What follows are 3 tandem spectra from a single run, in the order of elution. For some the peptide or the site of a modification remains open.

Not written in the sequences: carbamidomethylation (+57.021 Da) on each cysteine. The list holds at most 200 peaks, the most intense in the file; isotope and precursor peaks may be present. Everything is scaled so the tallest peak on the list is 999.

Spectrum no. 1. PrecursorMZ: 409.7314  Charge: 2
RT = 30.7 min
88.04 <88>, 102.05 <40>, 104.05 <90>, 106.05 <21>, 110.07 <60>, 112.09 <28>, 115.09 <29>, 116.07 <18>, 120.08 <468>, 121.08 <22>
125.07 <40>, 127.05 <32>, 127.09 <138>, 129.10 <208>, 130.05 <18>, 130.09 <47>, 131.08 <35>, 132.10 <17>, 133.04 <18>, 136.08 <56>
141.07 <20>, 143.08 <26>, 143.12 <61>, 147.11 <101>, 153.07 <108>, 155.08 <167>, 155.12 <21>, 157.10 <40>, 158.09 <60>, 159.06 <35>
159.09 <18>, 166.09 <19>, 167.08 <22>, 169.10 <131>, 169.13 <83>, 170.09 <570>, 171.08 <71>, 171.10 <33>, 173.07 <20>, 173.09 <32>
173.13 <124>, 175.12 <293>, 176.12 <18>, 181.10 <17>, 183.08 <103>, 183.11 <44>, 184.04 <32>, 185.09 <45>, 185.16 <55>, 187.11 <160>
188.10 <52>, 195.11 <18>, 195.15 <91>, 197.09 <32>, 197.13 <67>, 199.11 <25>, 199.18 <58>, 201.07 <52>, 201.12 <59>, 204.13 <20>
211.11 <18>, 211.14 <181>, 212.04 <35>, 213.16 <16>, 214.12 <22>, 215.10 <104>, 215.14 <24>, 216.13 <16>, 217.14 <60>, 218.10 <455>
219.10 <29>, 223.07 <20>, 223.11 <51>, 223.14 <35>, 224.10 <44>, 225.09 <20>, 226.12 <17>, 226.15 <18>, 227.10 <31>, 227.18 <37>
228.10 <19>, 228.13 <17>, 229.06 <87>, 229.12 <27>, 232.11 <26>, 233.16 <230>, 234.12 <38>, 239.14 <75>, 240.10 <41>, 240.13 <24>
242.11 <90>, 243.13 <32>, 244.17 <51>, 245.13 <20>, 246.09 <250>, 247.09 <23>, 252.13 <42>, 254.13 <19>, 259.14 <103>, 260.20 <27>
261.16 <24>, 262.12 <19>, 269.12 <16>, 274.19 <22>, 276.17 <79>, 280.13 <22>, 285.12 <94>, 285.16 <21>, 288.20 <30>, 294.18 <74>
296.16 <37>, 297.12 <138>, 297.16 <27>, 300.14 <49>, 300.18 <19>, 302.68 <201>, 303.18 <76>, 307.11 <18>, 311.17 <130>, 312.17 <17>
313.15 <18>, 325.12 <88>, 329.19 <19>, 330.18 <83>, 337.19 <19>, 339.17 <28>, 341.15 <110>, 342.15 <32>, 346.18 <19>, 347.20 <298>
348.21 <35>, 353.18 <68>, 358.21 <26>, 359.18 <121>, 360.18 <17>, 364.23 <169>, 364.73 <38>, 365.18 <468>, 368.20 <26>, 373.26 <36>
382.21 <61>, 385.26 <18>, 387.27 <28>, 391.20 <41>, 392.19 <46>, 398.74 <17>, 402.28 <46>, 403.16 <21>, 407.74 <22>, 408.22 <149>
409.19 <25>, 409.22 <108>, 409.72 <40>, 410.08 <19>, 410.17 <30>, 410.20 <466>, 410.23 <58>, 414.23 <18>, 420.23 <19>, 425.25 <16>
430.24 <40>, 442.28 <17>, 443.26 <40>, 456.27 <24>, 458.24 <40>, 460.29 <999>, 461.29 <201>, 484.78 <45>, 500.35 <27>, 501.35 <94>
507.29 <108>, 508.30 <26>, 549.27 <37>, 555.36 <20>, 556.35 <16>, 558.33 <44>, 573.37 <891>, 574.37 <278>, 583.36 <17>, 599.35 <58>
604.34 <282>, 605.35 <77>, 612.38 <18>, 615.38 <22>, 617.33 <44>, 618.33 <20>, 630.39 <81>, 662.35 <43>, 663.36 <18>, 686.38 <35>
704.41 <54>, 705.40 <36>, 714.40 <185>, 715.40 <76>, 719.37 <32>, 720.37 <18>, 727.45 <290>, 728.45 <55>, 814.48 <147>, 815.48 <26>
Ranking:
- NMILATR: 99%
Elemental formula: C34H63N11O10S | Bonds covered: 6 of 6
Fragment ions:
104.05 → imm M
112.09 → imm R-NH3
158.09 → y1-NH3
175.12 → y1
176.12 → y1 isotope
218.10 → a2
219.10 → a2 isotope
229.06 → b2-NH3
246.09 → b2
247.09 → b2 isotope
259.14 → y2-NH3
276.17 → y2
329.19 → y3-H2O
330.18 → y3-NH3
347.20 → y3
348.21 → y3 isotope
359.18 → b3
360.18 → b3 isotope
442.28 → y4-H2O
443.26 → y4-NH3
460.29 → y4
461.29 → y4 isotope
555.36 → y5-H2O
556.35 → y5-NH3
573.37 → y5
574.37 → y5 isotope
704.41 → y6

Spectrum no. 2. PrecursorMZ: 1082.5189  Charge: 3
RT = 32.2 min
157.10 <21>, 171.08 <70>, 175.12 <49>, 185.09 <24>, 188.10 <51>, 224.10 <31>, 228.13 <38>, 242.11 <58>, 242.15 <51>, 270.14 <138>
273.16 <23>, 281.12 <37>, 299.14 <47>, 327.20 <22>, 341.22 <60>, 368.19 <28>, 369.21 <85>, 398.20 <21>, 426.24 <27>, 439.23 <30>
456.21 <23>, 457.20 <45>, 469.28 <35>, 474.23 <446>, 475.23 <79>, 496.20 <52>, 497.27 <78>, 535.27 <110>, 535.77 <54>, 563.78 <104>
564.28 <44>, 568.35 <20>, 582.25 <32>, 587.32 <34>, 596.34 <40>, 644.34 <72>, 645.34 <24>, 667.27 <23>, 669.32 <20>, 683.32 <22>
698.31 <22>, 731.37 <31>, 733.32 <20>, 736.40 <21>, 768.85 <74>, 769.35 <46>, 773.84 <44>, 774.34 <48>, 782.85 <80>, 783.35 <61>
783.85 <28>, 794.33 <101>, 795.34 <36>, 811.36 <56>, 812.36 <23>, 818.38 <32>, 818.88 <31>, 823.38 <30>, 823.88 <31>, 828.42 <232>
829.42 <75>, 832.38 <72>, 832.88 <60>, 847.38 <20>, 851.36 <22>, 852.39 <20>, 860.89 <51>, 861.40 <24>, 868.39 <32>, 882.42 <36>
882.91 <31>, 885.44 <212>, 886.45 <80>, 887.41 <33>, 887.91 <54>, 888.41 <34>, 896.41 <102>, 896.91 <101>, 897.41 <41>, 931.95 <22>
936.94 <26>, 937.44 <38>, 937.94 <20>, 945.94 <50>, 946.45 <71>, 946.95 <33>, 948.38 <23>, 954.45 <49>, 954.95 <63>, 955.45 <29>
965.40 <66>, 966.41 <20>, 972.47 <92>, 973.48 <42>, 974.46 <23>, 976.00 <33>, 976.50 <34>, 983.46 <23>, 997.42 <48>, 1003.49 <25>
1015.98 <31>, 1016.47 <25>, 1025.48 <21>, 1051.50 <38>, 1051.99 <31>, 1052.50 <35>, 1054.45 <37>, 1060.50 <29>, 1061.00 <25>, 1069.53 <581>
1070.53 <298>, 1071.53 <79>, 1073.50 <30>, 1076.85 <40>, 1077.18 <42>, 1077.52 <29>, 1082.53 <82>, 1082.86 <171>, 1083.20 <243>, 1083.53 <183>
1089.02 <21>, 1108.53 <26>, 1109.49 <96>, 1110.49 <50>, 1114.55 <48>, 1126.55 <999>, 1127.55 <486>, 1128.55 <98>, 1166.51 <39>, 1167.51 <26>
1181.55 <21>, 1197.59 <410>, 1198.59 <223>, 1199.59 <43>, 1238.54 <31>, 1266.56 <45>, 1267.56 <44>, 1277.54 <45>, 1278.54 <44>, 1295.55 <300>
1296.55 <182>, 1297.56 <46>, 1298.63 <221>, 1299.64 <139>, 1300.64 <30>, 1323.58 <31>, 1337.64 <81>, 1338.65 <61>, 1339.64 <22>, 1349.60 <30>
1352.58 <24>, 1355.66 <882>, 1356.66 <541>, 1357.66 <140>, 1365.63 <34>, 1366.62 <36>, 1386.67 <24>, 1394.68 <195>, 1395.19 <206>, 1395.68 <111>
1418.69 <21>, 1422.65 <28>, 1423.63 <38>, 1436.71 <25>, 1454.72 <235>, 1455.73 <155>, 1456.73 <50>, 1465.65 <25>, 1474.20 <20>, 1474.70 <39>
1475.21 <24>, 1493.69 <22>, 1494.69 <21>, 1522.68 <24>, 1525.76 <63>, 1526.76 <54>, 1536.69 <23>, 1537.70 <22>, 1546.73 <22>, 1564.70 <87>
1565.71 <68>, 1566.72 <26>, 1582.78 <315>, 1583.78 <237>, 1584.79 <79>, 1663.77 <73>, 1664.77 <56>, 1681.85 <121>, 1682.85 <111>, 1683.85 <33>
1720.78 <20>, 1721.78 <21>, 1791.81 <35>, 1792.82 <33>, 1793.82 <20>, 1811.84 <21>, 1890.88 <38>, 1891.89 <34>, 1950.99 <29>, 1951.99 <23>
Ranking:
- GPSGP(ox)P(ox)GP(ox)DGNKGEP(ox)GVVGAVGTAGPSGPSGLP(ox)GER: 50%
- something else: 50%
Fragment ions:
157.10 → internal GV
171.08 → internal GP(ox)
175.12 → y1
185.09 → internal PS
224.10 → b3-H2O
228.13 → internal VGA
242.11 → b3
270.14 → internal P(ox)GV
281.12 → b4-H2O
299.14 → b4
327.20 → internal VVGA
369.21 → internal P(ox)GVV
426.24 → internal P(ox)GVVG
457.20 → y4-NH3
474.23 → y4
475.23 → y4 isotope
497.27 → internal P(ox)GVVGA
535.27 → y11++
535.77 → y11++ isotope
563.78 → y12++
564.28 → y12++ isotope
582.25 → b7
587.32 → y5
644.34 → y6
645.34 → y6 isotope
669.32 → y15-H2O++
731.37 → y7
733.32 → b16++
773.84 → b17-H2O++
774.34 → b17-NH3++
782.85 → b17++
783.35 → b17++ isotope
783.85 → b17++ 2nd isotope
823.38 → b18-H2O++
823.88 → b18-H2O++ isotope
828.42 → y8
829.42 → y8 isotope
832.38 → b18++
832.88 → b18++ isotope
860.89 → b19++
861.40 → b19++ isotope
885.44 → y9
886.45 → y9 isotope
887.41 → b20-H2O++
887.91 → b20-NH3++
888.41 → b20-NH3++ isotope
896.41 → b20++
896.91 → b20++ isotope
897.41 → b20++ 2nd isotope
936.94 → b21-H2O++
937.44 → b21-NH3++
937.94 → b21-NH3++ isotope
945.94 → b21++
946.45 → b21++ isotope
946.95 → b21++ 2nd isotope
972.47 → y10
973.48 → y10 isotope
974.46 → b22++
976.00 → y22++
976.50 → y22++ isotope
1015.98 → b23-H2O++
1016.47 → b23-H2O++ isotope
1060.50 → b24++
1061.00 → b24++ isotope
1069.53 → y11
1070.53 → y11 isotope
1071.53 → y11 2nd isotope
1076.85 → p-NH3+++
1077.18 → p-NH3+++ isotope
1077.52 → p-NH3+++ 2nd isotope
1089.02 → b25++
1108.53 → y12-H2O
1109.49 → b12
1110.49 → b12 isotope
1126.55 → y12
1127.55 → y12 isotope
1128.55 → y12 2nd isotope
1166.51 → b13
1167.51 → b13 isotope
1197.59 → y13
1198.59 → y13 isotope
1199.59 → y13 2nd isotope
1267.56 → a14
1277.54 → b14-H2O
1278.54 → b14-H2O isotope
1295.55 → b14
1296.55 → b14 isotope
1297.56 → b14 2nd isotope
1298.63 → y14
1299.64 → y14 isotope
1300.64 → y14 2nd isotope
1337.64 → y15-H2O
1338.65 → y15-H2O isotope
1355.66 → y15
1356.66 → y15 isotope
1357.66 → y15 2nd isotope
1386.67 → b32++
1436.71 → y16-H2O
1454.72 → y16
1455.73 → y16 isotope
1456.73 → y16 2nd isotope
1474.20 → y32++
1474.70 → y32++ isotope
1475.21 → y32++ 2nd isotope
1525.76 → y17
1526.76 → y17 isotope
1536.69 → a17
1537.70 → a17 isotope
1564.70 → b17
1565.71 → b17 isotope
1566.72 → b17 2nd isotope
1582.78 → y18
1583.78 → y18 isotope
1584.79 → y18 2nd isotope
1663.77 → b18
1664.77 → b18 isotope
1681.85 → y19
1682.85 → y19 isotope
1683.85 → y19 2nd isotope
1720.78 → b19
1721.78 → b19 isotope
1791.81 → b20
1792.82 → b20 isotope
1793.82 → b20 2nd isotope
1890.88 → b21
1891.89 → b21 isotope
1950.99 → y22
1951.99 → y22 isotope

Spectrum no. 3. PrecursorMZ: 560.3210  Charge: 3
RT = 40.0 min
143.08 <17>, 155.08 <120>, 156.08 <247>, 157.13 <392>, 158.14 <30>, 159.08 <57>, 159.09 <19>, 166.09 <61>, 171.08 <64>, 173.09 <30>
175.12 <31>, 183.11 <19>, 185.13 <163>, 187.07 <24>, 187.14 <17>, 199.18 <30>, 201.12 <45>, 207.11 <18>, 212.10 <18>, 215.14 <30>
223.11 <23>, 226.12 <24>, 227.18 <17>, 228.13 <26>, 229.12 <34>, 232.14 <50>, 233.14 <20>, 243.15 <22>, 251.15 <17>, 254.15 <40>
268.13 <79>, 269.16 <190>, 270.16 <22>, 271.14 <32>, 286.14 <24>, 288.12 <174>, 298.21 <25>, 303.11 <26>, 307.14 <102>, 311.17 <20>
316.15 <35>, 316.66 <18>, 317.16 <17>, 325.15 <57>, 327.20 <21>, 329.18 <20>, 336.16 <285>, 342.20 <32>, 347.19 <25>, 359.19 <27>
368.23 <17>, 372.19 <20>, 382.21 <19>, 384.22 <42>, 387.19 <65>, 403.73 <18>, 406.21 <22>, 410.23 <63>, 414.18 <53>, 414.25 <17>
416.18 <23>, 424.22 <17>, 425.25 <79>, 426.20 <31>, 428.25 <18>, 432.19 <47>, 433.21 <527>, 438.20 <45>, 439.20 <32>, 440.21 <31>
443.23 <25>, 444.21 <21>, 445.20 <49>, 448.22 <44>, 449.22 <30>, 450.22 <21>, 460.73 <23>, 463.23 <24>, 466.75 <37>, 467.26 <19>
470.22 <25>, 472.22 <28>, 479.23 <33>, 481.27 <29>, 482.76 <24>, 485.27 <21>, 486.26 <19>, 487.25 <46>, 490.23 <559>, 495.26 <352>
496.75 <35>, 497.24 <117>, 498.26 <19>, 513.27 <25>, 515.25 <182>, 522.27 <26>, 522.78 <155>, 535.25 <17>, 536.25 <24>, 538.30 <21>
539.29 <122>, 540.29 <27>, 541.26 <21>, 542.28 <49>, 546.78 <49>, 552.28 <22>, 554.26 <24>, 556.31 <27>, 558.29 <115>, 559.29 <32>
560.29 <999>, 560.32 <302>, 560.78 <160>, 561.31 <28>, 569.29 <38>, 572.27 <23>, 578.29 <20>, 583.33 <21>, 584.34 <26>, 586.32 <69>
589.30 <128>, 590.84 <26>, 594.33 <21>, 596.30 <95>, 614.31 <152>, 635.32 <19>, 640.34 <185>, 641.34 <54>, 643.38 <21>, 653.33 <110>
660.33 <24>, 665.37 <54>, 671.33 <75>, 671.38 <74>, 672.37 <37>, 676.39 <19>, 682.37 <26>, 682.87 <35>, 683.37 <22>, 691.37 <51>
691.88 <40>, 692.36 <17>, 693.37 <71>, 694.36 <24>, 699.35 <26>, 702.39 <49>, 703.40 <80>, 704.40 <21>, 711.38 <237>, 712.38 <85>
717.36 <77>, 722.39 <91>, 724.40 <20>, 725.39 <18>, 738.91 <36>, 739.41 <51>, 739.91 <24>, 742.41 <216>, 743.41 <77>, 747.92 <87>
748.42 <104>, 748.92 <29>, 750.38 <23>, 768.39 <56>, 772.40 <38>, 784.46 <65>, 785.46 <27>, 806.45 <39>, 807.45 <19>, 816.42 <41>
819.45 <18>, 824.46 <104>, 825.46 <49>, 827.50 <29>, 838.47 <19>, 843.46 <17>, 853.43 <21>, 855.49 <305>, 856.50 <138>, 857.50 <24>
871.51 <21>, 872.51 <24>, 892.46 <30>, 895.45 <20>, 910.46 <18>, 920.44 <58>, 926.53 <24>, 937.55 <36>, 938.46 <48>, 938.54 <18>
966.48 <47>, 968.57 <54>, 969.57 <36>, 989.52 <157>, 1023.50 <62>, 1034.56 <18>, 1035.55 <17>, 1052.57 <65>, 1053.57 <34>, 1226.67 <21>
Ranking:
- AIISNKDILATNGVIH: 99%
Elemental formula: C74H127N21O23 | Bonds covered: 13 of 15
Fragment ions:
156.08 → y1
157.13 → a2
158.14 → a2 isotope
185.13 → b2
251.15 → y2-H2O
269.16 → y2
270.16 → y2 isotope
271.14 → internal NGV
298.21 → b3
342.20 → internal DIL
347.19 → y7-H2O++
368.23 → y3
372.19 → internal TNGV
384.22 → internal NGVI
403.73 → y8-H2O++
425.25 → y4
428.25 → b8++
445.20 → internal SNKD
522.27 → y5-NH3
539.29 → y5
540.29 → y5 isotope
560.32 → p+++
590.84 → y11++
640.34 → y6
641.34 → y6 isotope
682.37 → y13-H2O++
682.87 → y13-NH3++
683.37 → y13-NH3++ isotope
691.37 → y13++
691.88 → y13++ isotope
693.37 → y7-H2O
711.38 → y7
712.38 → y7 isotope
724.40 → b7-H2O
725.39 → b7-NH3
738.91 → y14-H2O++
739.41 → y14-NH3++
739.91 → y14-NH3++ isotope
742.41 → b7
743.41 → b7 isotope
747.92 → y14++
748.42 → y14++ isotope
748.92 → y14++ 2nd isotope
806.45 → y8-H2O
824.46 → y8
825.46 → y8 isotope
827.50 → a8
838.47 → b8-NH3
855.49 → b8
856.50 → b8 isotope
857.50 → b8 2nd isotope
937.55 → y9
938.54 → y9 isotope
968.57 → b9
969.57 → b9 isotope
1034.56 → y10-H2O
1052.57 → y10
1053.57 → y10 isotope

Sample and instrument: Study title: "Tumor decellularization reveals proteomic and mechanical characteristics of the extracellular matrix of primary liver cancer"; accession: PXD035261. Material from Homo sapiens was analysed. The study characterizes the extracellular matrix of primary liver cancers (hepatocellular carcinoma and cholangiocarcinoma) by decellularizing tumor and adjacent liver tissue and profiling the matrix proteome, alongside mechanical testing. Tumor and adjacent non-tumor matrix scaffolds from patients were analyzed by label-free proteomics, some with repeat injections. Digested with trypsin. MS instrument: Orbitrap Fusion Lumos | fragmentation: HCD.